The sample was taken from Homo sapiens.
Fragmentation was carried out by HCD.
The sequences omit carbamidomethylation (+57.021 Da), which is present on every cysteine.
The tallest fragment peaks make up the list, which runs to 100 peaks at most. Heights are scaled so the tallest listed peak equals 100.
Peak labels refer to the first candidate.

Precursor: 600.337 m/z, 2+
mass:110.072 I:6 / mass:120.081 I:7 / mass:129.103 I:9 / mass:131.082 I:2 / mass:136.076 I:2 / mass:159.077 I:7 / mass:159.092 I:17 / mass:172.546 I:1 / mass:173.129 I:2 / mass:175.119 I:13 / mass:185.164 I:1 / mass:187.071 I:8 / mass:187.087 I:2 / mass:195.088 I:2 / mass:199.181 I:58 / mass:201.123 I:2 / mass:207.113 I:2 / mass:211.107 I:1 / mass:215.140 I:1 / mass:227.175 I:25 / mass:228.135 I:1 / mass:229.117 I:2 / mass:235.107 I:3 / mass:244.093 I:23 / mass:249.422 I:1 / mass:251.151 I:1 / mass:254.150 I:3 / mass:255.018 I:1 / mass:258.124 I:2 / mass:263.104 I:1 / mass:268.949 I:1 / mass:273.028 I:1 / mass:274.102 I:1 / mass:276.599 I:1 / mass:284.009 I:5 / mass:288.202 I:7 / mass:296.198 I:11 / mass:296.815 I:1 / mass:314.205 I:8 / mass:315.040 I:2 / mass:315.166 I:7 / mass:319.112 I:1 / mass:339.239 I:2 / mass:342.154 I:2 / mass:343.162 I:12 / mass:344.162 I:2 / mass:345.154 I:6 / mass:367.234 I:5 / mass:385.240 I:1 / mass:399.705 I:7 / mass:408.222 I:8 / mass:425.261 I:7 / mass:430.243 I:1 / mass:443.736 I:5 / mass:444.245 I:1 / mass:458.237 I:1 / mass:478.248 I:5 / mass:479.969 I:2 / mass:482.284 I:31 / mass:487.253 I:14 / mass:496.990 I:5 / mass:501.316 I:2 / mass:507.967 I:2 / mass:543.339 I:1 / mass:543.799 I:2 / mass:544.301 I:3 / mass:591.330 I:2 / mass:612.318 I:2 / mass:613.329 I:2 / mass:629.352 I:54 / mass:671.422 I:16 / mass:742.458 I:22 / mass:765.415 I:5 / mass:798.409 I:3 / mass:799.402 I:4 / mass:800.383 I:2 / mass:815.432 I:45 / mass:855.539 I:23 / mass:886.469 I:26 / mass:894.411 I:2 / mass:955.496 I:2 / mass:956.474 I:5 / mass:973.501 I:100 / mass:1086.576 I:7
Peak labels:
* 175.12 = y1+
* 288.20 = y2+
* 425.26 = y3+
* 482.28 = y4+
* 629.35 = y5+
* 815.43 = y6+
* 408.22 = y6++
* 886.47 = y7+
* 443.74 = y7++
* 973.50 = y8+
* 487.25 = y8++
* 1086.58 = y9+
* 543.80 = y9++
* 227.18 = b2+
* 314.21 = b3+
* 385.24 = b4+
* 798.41 = y6-NH3+
* 399.71 = y6-NH3++
* 955.50 = y8-H2O+
* 956.47 = y8-NH3+
* 478.25 = y8-H2O++
* 296.20 = b3-H2O+
* 367.23 = b4-H2O+
* 199.18 = a2+
* 591.33 = p-H2O++
* 131.08 = int. SA-CO
* 159.08 = int. SA
* 173.13 = int. LS-CO
* 195.09 = int. GH
* 201.12 = int. LS
* 251.15 = int. HL
* 258.12 = int. AW
* 342.15 = int. FGH
* 345.15 = int. SAW
* 458.24 = int. LSAW
* 110.07 = immonium H
* 120.08 = immonium F
* 159.09 = immonium W
* 544.30 = y9++ 13C
Hits: {"LLSAWFGHLR": 0.99}
Modifications: none; Elemental formula: C58H86N16O12; Calculated monoisotopic mass: 1198.6611 Da; Bonds covered: 9 of 9; From protein: Ankyrin repeat and death domain-containing protein 1A (ANKDD1A, Q495B1); Species: Homo sapiens; Measured neutral mass: 1198.659 Da